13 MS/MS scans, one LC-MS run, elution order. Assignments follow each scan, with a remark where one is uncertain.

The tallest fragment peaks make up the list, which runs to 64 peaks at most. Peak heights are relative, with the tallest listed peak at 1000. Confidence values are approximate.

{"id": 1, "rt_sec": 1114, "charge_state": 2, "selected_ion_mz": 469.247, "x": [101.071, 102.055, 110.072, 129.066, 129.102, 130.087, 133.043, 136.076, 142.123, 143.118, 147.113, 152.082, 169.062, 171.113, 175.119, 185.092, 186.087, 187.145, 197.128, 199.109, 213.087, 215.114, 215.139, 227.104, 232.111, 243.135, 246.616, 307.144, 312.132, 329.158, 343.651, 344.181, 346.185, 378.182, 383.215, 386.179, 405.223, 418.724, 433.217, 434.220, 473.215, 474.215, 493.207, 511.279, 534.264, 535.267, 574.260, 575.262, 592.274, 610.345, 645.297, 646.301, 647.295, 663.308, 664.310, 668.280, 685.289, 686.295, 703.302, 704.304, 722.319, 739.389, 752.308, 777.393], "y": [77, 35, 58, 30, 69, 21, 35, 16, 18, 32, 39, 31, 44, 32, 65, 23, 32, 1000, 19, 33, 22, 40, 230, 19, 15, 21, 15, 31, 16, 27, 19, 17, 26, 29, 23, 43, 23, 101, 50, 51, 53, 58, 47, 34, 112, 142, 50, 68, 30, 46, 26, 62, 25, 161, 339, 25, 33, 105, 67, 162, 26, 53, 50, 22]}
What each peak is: {"y1+ +R": 175.119, "y3+ +HA": 383.215, "y4+ +Q": 511.279, "y5+ +V": 610.345, "y6+ +E": 739.389, "y7++ +P": 418.724, "b2+ +TP": 199.109, "a2+": 171.113, "Q immonium": 101.071, "E immonium": 102.055, "H immonium": 110.072}
Rank 1: TPEVQHAR
ID confidence: probable, 90%
PTMs: none
Cleavages seen: 6 of 7
Protein's organism: Bombyx mori
Residues whose order the peaks leave open: H6-A7

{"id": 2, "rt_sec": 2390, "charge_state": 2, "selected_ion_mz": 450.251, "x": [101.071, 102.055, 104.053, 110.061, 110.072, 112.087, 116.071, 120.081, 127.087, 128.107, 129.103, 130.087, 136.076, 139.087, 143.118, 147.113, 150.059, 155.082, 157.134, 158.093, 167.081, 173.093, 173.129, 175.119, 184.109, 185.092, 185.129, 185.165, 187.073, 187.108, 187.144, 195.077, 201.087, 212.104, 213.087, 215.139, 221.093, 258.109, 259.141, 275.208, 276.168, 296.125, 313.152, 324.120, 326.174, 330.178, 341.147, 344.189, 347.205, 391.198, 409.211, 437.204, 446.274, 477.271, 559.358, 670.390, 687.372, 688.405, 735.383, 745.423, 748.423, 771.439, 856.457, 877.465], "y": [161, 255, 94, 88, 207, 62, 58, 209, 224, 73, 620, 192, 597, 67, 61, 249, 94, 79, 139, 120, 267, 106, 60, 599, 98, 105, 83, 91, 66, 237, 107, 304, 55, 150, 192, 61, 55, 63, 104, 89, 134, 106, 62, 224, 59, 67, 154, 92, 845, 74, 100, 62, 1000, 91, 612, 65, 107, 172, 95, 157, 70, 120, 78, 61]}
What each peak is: {"y1+ +R": 175.119, "y2+ +T": 276.168, "y3+ +A": 347.205, "y4+ +V": 446.274, "y5+ +L": 559.358, "y6+ +E": 688.405, "y7+ +G": 745.423, "b1+ +[Delta:H(2)C(2)]-Q": 155.082, "b2+ +G": 212.104, "b3+ +E": 341.147, "y1-NH3+": 158.093, "y2-NH3+": 259.141, "y3-NH3+": 330.178, "y6-H2O+": 670.390, "b2-NH3+": 195.077, "b3-NH3+": 324.120, "b4-NH3+": 437.204, "a1+": 127.087, "a2+": 184.109, "a3+": 313.152, "internal-AT": 173.093, "internal-GE": 187.073, "Q immonium": 101.071, "E immonium": 102.055, "R-NH3 immonium": 112.087}
Rank 1: [Delta:H(2)C(2)]-QGELVATR
ID confidence: probable, 85%
PTMs: an acetaldehyde adduct on the N-terminus
Cleavages seen: 7 of 7
Protein's organism: Bombyx mori
Residues whose order the peaks leave open: none

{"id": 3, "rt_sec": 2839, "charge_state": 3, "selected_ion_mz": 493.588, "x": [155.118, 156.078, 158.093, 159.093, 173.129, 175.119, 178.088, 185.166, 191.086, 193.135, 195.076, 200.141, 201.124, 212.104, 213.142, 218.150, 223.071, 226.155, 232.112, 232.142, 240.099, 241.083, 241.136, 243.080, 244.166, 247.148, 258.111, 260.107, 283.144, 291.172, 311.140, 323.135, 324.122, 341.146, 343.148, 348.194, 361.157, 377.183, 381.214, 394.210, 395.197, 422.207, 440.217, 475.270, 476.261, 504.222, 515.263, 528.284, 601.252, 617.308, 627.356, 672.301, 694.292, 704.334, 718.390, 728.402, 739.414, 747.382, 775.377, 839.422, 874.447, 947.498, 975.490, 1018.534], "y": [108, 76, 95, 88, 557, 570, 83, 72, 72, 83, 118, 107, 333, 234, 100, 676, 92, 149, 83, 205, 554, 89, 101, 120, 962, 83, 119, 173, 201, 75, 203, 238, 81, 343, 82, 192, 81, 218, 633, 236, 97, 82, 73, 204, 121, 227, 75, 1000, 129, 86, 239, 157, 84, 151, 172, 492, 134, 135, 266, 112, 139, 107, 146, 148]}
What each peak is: {"y2+ +PK": 244.166, "y7+": 747.382, "y9+ +SI": 947.498, "y10+ +A": 1018.534, "b2+ +VC[Carbamidomethyl]": 260.107, "b3+ +T": 361.157, "y2-H2O+": 226.155, "b3-H2O+": 343.148, "a2+": 232.112}
Rank 1: VC[Carbamidomethyl]TVASIGPHPDPK with an M+1 precursor
ID confidence: probable, 85%
PTMs: carbamidomethylation on C2
Cleavages seen: 6 of 13
Protein's organism: Bombyx mori
Residues whose order the peaks leave open: V1-C2, S6-I7, G8-D12, P13-K14

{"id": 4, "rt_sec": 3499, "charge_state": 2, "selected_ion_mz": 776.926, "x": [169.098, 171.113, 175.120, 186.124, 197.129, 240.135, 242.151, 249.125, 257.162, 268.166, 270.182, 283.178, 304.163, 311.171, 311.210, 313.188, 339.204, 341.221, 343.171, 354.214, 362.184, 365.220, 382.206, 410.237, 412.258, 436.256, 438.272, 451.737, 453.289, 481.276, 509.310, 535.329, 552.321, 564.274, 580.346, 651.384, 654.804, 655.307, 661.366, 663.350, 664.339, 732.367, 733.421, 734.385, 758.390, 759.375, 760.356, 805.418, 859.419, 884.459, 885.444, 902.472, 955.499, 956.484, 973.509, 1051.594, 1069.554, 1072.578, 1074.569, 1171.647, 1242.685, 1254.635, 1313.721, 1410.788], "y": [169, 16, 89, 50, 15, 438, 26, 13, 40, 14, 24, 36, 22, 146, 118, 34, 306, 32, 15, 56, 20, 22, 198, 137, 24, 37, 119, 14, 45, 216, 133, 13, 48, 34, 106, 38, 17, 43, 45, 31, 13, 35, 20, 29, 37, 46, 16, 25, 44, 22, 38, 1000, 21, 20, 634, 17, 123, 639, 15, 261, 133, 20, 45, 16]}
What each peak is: {"y1+ +R": 175.120, "y5+": 564.274, "y6+ +V": 663.350, "y7+ +A": 734.385, "y8+ +A": 805.418, "y9+ +P": 902.472, "y9++": 451.737, "y10+ +A": 973.509, "y11+ +V": 1072.578, "y12+ +V": 1171.647, "y13+ +A": 1242.685, "y14+ +A": 1313.721, "b3+ +AAP": 240.135, "b4+ +A": 311.171, "b5+ +A": 382.206, "b6+ +V": 481.276, "b7+ +V": 580.346, "b8+ +A": 651.384, "y9-H2O+": 884.459, "y9-NH3+": 885.444, "y10-H2O+": 955.499, "y10-NH3+": 956.484, "a4+": 283.178, "a5+": 354.214, "internal-AP": 169.098, "internal-AV": 171.113, "internal-AAV": 242.151, "internal-VAP": 268.166, "internal-AVV": 270.182, "internal-PAAV": 339.204, "internal-AAVV": 341.221, "internal-PAAVV": 438.272, "internal-PAAVVA": 509.310}
Rank 1: AAPAAVVAPAAVSSQSR
ID confidence: confident, 98%
PTMs: none
Cleavages seen: 11 of 16
Protein's organism: Bombyx mori
Residues whose order the peaks leave open: A1-P3, S13-S16

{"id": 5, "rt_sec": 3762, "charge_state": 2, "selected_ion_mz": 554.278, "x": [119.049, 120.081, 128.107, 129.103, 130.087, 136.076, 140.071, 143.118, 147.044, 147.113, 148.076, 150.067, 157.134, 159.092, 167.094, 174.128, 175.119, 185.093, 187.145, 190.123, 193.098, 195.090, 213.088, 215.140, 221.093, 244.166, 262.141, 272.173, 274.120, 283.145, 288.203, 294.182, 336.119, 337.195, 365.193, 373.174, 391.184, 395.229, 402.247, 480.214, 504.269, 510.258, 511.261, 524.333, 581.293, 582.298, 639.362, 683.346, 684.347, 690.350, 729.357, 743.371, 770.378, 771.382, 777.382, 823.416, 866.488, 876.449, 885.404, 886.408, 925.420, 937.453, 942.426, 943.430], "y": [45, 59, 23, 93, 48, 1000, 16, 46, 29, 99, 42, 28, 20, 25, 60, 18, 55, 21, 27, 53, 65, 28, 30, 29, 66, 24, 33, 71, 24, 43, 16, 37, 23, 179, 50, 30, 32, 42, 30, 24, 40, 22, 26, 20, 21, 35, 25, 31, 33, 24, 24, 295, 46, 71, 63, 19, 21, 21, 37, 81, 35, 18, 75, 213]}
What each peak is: {"y1+ +K": 147.113, "y2+ +D": 262.141, "y3+ +E": 391.184, "y4+ +I": 504.269, "y5+ +W": 690.350, "y6+ +S": 777.382, "y7+ +V": 876.449, "y1-H2O+": 129.103, "y1-NH3+": 130.087, "y3-H2O+": 373.174, "b2-H2O+": 213.088, "b8-H2O+": 942.426, "W immonium": 159.092, "b8-H2O+ M+1": 943.430}
Rank 1: ETVSWIEDK with an M+1 precursor
ID confidence: probable, 90%
PTMs: none
Cleavages seen: 7 of 8
Residues whose order the peaks leave open: E1-T2

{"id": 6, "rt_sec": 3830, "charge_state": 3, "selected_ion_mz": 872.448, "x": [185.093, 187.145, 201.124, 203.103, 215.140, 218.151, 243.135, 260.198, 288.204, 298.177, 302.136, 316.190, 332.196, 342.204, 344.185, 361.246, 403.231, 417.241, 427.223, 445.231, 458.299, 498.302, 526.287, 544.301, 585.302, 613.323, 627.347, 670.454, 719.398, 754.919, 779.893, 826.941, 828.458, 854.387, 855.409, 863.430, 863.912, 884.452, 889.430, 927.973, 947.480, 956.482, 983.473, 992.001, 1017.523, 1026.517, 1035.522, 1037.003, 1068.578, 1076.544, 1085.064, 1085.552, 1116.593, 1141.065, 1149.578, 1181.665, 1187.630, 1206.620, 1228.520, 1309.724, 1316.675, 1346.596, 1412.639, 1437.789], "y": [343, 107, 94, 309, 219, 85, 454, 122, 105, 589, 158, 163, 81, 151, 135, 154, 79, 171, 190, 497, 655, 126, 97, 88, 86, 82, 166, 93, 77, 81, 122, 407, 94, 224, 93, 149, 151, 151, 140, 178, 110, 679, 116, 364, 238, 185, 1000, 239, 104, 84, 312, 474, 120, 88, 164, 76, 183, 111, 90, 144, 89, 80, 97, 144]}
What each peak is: {"y2+ +LK": 260.198, "y3+ +T": 361.246, "y4+ +H": 498.302, "y5+ +E": 627.347, "y9+": 1068.578, "y10+ +L": 1181.665, "y12+ +GA": 1309.724, "y14+ +GA": 1437.789, "y14++": 719.398, "y15++ +A": 754.919, "y17++ +GS": 826.941, "y18++ +D": 884.452, "y19++ +S": 927.973, "y20++ +G": 956.482, "y21++ +A": 992.001, "y22++ +S": 1035.522, "y23++ +V": 1085.064, "y24++ +E": 1149.578, "b2+ +TT": 203.103, "b3+ +L": 316.190, "b4+ +E": 445.231, "b5+ +V": 544.301, "y20-H2O++": 947.480, "y22-H2O++": 1026.517, "y23-NH3++": 1076.544, "y24-NH3++": 1141.065, "b2-H2O+": 185.093, "b3-H2O+": 298.177, "b4-H2O+": 427.223, "b5-H2O+": 526.287, "b6-H2O+": 613.323, "internal-TL-CO": 187.145, "internal-TL": 215.140, "internal-LE": 243.135, "internal-LEV": 342.204, "internal-TLE": 344.185}
Rank 1: TTLEVSAGSDGSAGAGALAVRDEHTLK with an M+2 precursor
ID confidence: confident, 99%
PTMs: none
Cleavages seen: 18 of 26
Residues whose order the peaks leave open: G11-S12, G14-A15, G16-A17, A19-D22, L26-K27

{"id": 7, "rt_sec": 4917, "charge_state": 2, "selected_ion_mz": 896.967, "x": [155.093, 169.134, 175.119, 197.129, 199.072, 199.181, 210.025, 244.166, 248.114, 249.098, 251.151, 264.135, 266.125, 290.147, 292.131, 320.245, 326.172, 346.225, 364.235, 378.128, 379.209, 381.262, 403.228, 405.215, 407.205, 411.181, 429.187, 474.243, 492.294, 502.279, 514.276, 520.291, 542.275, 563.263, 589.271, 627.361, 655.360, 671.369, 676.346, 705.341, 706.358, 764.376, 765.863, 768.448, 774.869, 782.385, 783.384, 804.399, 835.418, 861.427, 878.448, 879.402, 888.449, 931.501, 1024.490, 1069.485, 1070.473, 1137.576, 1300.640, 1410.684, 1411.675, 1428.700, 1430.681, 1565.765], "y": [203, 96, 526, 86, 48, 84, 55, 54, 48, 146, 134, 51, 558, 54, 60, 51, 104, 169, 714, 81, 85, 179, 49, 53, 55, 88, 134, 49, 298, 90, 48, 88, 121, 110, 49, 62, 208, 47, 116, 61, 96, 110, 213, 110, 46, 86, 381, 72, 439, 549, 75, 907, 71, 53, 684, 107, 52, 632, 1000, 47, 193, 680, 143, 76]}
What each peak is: {"y1+ +R": 175.119, "y2+ +D": 290.147, "y3+ +L": 403.228, "y4+ +C[Carbamidomethyl]": 563.263, "y5+ +L": 676.346, "y6+ +Q": 804.399, "y7+ +G": 861.427, "y8+ +Y": 1024.490, "y9+ +L": 1137.576, "y10+ +Y": 1300.640, "y11+ +Q": 1428.700, "y12+ +H": 1565.765, "y12++": 783.384, "b3+ +LLH": 364.235, "b4+ +Q": 492.294, "b5+ +Y": 655.360, "b6+ +L": 768.448, "b7+ +Y": 931.501, "y11-H2O+": 1410.684, "y11-NH3+": 1411.675, "y12-NH3++": 774.869, "b3-H2O+": 346.225, "a2+": 199.181, "a5+": 627.361, "internal-LH": 251.151, "internal-QY-CO": 264.135, "internal-HQ": 266.125, "internal-QY": 292.131, "internal-LHQ": 379.209, "internal-QYL": 405.215, "internal-HQY": 429.187, "internal-LHQY": 542.275}
Rank 1: LLHQYLYGQLC[Carbamidomethyl]LDR with an M+1 precursor
ID confidence: confident, 99%
PTMs: carbamidomethylation on C11
Cleavages seen: 12 of 13
Residues whose order the peaks leave open: none

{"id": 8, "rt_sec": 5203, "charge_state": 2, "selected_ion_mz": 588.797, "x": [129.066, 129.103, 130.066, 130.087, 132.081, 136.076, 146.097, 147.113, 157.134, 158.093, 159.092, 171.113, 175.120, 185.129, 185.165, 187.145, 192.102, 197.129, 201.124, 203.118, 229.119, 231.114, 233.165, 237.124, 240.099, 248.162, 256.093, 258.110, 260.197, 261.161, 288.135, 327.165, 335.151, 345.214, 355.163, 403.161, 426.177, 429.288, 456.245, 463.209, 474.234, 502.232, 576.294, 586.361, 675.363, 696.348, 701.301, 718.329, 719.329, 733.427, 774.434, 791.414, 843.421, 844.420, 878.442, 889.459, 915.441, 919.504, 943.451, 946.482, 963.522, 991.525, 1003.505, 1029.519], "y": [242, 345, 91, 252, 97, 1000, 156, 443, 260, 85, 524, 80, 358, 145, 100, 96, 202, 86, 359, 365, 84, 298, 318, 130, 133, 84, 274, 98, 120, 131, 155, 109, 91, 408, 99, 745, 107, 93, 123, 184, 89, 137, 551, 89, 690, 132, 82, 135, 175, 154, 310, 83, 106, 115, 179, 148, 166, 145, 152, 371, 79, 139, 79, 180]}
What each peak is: {"y1+ +R": 175.120, "y2+ +C[Carbamidomethyl]": 335.151, "y3+ +Q": 463.209, "y4+ +L": 576.294, "y5+ +V": 675.363, "y6+ +V": 774.434, "y7+ +D": 889.459, "y8+ +G": 946.482, "y9+ +G": 1003.505, "b2+ +[Delta:H(2)C(2)]-FG": 231.114, "b3+ +G": 288.135, "b4+ +D": 403.161, "b5+ +V": 502.232, "y1-NH3+": 158.093, "a1+": 146.097, "a2+": 203.118, "a5+": 474.234}
Rank 1: [Delta:H(2)C(2)]-FGGDVVLQC[Carbamidomethyl]R
ID confidence: probable, 85%
PTMs: an acetaldehyde adduct on the N-terminus and carbamidomethylation on C9
Cleavages seen: 9 of 9
Residues whose order the peaks leave open: none

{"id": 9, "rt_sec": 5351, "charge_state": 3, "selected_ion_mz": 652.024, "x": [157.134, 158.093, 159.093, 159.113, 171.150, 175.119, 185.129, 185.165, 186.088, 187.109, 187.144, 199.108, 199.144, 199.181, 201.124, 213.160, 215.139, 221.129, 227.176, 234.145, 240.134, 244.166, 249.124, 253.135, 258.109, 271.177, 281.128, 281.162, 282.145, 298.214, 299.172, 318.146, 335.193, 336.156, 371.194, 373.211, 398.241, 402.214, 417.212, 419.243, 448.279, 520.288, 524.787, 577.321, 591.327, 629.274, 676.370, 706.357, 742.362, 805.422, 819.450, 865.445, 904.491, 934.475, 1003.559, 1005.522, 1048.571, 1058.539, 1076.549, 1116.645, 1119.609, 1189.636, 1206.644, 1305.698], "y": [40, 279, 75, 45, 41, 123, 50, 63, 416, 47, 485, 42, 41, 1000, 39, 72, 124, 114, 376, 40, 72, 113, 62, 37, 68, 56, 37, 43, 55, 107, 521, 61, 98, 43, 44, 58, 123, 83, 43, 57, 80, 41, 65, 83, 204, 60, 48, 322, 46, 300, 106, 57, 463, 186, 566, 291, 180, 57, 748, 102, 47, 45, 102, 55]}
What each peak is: {"y3+ +PEK": 373.211, "y3++": 187.109, "y9+": 1048.571, "y9++": 524.787, "y10+ +A": 1119.609, "y11+ +S": 1206.644, "y12+ +V": 1305.698, "b2+ +TI": 215.139, "b10+": 1003.559, "b17++": 904.491, "a2+": 187.144, "internal-TFS-H2O": 318.146, "internal-TFS": 336.156, "internal-APTF": 417.212, "internal-PTFTTK": 676.370}
Rank 1: TITFSVVSAPTFTTKPEK
ID confidence: possible, 60%

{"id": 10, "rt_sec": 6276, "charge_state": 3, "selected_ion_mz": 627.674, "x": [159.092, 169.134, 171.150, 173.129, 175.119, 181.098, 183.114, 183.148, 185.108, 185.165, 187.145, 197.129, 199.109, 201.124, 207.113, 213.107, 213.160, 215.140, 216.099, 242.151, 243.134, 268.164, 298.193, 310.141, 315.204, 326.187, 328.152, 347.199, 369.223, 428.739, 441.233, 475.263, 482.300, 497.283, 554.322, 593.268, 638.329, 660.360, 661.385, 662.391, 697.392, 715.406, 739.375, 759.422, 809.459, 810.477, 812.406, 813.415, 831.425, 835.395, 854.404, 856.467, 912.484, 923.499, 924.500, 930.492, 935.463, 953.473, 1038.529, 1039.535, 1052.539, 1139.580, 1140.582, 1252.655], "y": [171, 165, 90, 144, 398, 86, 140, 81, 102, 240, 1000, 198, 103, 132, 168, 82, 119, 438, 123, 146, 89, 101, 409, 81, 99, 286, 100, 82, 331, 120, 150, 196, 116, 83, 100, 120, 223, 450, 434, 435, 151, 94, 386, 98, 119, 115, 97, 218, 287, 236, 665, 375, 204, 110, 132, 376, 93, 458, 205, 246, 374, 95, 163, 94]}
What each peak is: {"y1+ +R": 175.119, "y4+ +QTA": 475.263, "y5+ +Y": 638.329, "y6+ +T": 739.375, "y7+ +D": 854.404, "y8+ +V": 953.473, "y9+ +V": 1052.539, "y11+ +SI": 1252.655, "b2+ +TI": 215.140, "b7+": 715.406, "y8-H2O+": 935.463, "b2-H2O+": 197.129, "b3-H2O+": 268.164, "b5-H2O+": 482.300, "b7-H2O+": 697.392, "b8-H2O+": 810.477, "a2+": 187.145}
Rank 1: TIATLQSIVVDTYQTAR with an M+1 precursor
ID confidence: probable, 90%
PTMs: none
Cleavages seen: 10 of 16
Protein's organism: Bombyx mori
Residues whose order the peaks leave open: T1-I2, A3-Q6, Q14-A16

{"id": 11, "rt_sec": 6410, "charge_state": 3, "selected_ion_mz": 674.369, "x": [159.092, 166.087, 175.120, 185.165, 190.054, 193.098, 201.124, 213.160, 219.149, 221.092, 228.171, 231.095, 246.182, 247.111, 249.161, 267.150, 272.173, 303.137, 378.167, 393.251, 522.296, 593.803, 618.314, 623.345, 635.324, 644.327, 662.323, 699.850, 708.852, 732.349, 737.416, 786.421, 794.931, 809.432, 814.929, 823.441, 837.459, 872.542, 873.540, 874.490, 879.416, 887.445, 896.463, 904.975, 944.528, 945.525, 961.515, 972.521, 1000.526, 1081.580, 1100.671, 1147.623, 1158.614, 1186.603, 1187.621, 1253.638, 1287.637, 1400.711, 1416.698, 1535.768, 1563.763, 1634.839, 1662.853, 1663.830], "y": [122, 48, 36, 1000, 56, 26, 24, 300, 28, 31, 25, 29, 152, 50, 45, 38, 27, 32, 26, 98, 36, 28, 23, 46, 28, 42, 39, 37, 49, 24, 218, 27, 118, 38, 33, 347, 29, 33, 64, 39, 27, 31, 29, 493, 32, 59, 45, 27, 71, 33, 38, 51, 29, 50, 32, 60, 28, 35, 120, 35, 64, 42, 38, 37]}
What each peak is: {"y2+ +VK": 246.182, "y3+ +F": 393.251, "y4+ +E": 522.296, "y5+ +T": 623.345, "y6+ +W": 809.432, "y9+ +PQI": 1147.623, "y12++ +GLR": 737.416, "y13++ +N[Deamidated]": 794.931, "y14++ +G": 823.441, "y15++ +Y": 904.975, "y16++ +I": 961.515, "b2+ +VI": 213.160, "b8+": 874.490, "b14++": 814.929, "y2-H2O+": 228.171, "y13-NH3++": 786.421, "y15-NH3++": 896.463, "b10-H2O+": 1081.580, "a2+": 185.165, "internal-YG-CO": 193.098, "internal-YG": 221.092, "internal-TEF": 378.167, "W immonium": 159.092}
Rank 1: VIYGN[Deamidated]GLRPQIWTEFVK
ID confidence: confident, 99%
PTMs: deamidation on N5
Cleavages seen: 11 of 16
Residues whose order the peaks leave open: G6-R8, P9-I11, V16-K17

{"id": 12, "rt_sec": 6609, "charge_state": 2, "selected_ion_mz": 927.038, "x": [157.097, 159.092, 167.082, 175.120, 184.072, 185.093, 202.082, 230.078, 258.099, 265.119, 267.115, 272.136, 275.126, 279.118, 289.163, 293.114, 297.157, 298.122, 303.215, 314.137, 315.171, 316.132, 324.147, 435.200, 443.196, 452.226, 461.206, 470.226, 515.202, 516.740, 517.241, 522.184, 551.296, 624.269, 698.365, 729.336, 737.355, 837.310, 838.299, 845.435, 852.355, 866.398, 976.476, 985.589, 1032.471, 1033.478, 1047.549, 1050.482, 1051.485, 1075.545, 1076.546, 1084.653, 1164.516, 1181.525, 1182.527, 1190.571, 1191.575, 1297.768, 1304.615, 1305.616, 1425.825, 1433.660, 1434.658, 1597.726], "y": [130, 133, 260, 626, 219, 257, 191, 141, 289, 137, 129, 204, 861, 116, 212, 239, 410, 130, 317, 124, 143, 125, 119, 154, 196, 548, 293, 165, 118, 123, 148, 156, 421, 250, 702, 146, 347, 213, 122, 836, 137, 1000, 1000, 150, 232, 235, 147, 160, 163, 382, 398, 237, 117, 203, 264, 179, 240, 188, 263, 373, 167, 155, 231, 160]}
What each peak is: {"y1+ +R": 175.120, "y2+ +K": 303.215, "y8+": 985.589, "y9+ +V": 1084.653, "y11+ +NV": 1297.768, "y12+ +Q": 1425.825, "b2+ +[Carbamidomethyl]-GS": 202.082, "b3+ +I": 315.171, "b2-H2O+": 184.072, "b3-H2O+": 297.157}
Rank 1: [Carbamidomethyl]-GSIIQNVVNNLIIDKR
ID confidence: likely, 65%

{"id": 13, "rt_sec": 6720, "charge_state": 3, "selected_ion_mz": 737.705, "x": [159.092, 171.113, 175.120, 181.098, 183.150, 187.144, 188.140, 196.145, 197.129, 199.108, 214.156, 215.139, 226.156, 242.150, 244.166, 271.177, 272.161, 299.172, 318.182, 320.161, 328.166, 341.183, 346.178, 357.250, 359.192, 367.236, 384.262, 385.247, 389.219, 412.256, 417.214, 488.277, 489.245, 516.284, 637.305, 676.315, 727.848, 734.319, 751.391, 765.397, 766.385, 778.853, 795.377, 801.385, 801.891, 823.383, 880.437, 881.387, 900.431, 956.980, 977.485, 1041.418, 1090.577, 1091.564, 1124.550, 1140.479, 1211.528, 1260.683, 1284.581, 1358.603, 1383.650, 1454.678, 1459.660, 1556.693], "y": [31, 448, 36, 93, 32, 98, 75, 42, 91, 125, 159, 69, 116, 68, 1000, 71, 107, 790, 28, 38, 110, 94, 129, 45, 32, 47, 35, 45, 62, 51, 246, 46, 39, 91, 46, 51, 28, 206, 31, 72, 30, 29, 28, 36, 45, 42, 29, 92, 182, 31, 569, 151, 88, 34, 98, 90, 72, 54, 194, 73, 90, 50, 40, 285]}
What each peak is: {"y2+ +PK": 244.166, "y3+ +D": 359.192, "y5+ +FM": 637.305, "y6+ +K": 765.397, "y7+ +D": 880.437, "y8+ +P": 977.485, "y8++": 489.245, "y9+ +F": 1124.550, "y10+ +C[Carbamidomethyl]": 1284.581, "y11+ +V": 1383.650, "y12+ +A": 1454.678, "y12++": 727.848, "y13++ +F": 801.385, "y15++ +PT": 900.431, "y16++ +I": 956.980, "b2+ +GL": 171.113, "b3+ +Q": 299.172, "b4+ +I": 412.256, "y2-H2O+": 226.156, "y3-H2O+": 341.183, "a3+": 271.177, "a4+": 384.262, "internal-PT-H2O": 181.098, "internal-PT": 199.108, "internal-LQ-CO": 214.156, "internal-LQ": 242.150, "internal-FAV": 318.182, "internal-TFA": 320.161, "internal-PTF-H2O": 328.166, "internal-PTF": 346.178, "internal-PTFA": 417.214, "internal-PTFAV": 516.284, "internal-PTFAVC[Carbamidomethyl]": 676.315, "internal-PDKFMD": 734.319, "y13++ M+1": 801.891}
Rank 1: GLQIPTFAVC[Carbamidomethyl]FPDKFMDPK
ID confidence: likely, 75%

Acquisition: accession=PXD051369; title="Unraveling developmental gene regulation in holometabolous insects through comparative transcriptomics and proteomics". The sample under study is from Bombyx mori. Conditions of this sample: material: whole animal; time: pupa, day 3 post-pupation; stage: pupa. The proteins were cleaved with trypsin. Which instrument and fragmentation? Orbitrap Exploris 480 and HCD.